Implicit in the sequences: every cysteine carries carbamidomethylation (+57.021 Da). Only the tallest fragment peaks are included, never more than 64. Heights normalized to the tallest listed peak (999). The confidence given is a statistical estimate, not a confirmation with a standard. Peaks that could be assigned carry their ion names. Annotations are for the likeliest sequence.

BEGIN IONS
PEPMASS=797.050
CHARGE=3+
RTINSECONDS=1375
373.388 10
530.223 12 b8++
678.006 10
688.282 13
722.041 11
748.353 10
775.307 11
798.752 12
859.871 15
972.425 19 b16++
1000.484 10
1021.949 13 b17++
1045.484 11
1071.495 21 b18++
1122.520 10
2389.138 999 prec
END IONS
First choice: (+42.01)-SDDEREERELDLTSPEVVTK
Assignment confidence: 60%
Other contenders: none of these (40%)
Observed mass: 2388.128 Da

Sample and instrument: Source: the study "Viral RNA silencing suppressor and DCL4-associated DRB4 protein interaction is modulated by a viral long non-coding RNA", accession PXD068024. The sample was obtained from Nicotiana benthamiana. The enzyme used for digestion was trypsin.